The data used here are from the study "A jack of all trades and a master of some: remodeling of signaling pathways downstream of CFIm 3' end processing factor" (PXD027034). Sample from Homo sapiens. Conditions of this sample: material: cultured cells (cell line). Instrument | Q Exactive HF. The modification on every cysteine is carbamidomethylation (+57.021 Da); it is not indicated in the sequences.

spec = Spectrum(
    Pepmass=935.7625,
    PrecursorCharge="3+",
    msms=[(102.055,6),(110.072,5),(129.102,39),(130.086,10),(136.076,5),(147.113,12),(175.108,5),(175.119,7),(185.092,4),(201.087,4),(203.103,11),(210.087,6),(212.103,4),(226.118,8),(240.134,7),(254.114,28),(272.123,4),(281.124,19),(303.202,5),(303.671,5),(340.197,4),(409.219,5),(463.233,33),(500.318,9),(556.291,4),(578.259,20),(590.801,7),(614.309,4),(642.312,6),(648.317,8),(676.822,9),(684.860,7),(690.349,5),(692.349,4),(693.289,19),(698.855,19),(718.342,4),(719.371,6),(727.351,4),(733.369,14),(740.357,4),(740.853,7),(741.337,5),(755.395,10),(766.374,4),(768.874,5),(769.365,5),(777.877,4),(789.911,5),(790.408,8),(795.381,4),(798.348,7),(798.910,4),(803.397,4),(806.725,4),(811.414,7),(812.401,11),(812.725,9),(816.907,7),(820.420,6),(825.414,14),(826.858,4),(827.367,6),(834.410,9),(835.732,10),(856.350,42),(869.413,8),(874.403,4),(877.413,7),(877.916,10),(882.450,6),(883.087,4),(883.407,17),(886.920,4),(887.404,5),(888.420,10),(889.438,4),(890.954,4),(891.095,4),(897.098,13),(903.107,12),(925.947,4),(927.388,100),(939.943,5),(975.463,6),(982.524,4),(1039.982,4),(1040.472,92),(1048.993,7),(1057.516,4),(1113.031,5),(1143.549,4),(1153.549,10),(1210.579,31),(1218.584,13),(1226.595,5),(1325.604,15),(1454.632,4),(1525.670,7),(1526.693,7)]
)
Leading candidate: TTS[Phospho]PNKGKEKEAEDGIIAYDDCGVK
Reliability: moderate, 80%
Alternative assignments: TT[Phospho]SPNKGKEKEAEDGIIAYDDCGVK [very weak, 10%]; T[Phospho]TSPNKGKEKEAEDGIIAYDDCGVK [very weak, 5%]
Protein's organism: Homo sapiens
Neutral mass: 2804.266 Da
Explained peaks for the leading candidate:
- 102.06: E immonium
- 129.10: y1-H2O
- 130.09: y1-NH3
- 136.08: Y immonium
- 147.11: y1
- 175.11: a2
- 185.09: b2-H2O
- 201.09: internal EA
- 203.10: b2
- 212.10: internal PN
- 272.12: b3-H3PO4
- 281.12: y5-NH3(2+)
- 303.20: y3
- 340.20: internal PNK
- 463.23: y4
- 578.26: y5
- 693.29: y6
- 777.88: b15-H3PO4(2+)
- 798.35: b14(2+)
- 812.73: y22(3+)
- 826.86: b15(2+)
- 827.37: b15(2+) isotope
- 834.41: b16-H3PO4(2+)
- 856.35: y7
- 874.40: b16-H2O(2+)
- 883.41: b16(2+)
- 890.95: b17-H3PO4(2+)
- 903.11: precursor-H3PO4(3+)
- 927.39: y8
- 939.94: b17(2+)
- 975.46: b18(2+)
- 1039.98: y19-H2O(2+)
- 1040.47: y9
- 1048.99: y19(2+)
- 1113.03: y20(2+)
- 1153.55: y10
- 1210.58: y11
- 1218.58: y22(2+)
- 1325.60: y12
- 1454.63: y13
- 1525.67: y14
- 1526.69: y14 isotope